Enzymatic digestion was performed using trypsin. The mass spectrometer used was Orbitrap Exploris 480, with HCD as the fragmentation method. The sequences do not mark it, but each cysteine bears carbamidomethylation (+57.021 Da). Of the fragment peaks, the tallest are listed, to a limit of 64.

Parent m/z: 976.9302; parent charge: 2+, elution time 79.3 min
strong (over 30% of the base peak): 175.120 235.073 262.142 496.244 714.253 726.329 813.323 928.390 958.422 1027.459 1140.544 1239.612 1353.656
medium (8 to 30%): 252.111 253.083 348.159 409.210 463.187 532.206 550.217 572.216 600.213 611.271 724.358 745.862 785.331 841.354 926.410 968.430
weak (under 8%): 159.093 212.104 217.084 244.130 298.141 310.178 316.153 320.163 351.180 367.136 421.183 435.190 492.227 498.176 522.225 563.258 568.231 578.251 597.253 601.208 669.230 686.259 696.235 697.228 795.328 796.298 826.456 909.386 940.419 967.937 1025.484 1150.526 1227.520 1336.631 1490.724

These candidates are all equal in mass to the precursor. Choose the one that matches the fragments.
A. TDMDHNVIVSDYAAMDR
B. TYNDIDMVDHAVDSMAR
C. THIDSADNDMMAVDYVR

The answer is TDMDHNVIVSDYAAMDR, option A.

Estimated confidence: high
Fragment matches:
m/z 1140.54: y10
m/z 1027.46: y9
m/z 714.25: b6
m/z 928.39: y8
m/z 1353.66: y12
m/z 1239.61: y11
m/z 813.32: b7
m/z 726.33: y6
m/z 175.12: y1
m/z 600.21: b5
m/z 572.22: a5
m/z 926.41: b8
m/z 968.43: prec-17(2+)
m/z 785.33: a7
m/z 252.11: internal-HN
m/z 745.86: y13(2+)
m/z 841.35: y7
m/z 1025.48: b9
m/z 217.08: b2
m/z 1490.72: y13
m/z 697.23: b6-17
m/z 796.30: b7-17
m/z 492.23: y4
m/z 967.94: prec-18(2+)
m/z 351.18: internal-HNV
m/z 498.18: internal-MDHN
m/z 686.26: a6
m/z 1336.63: y12-17
m/z 909.39: b8-17
m/z 367.14: internal-DHN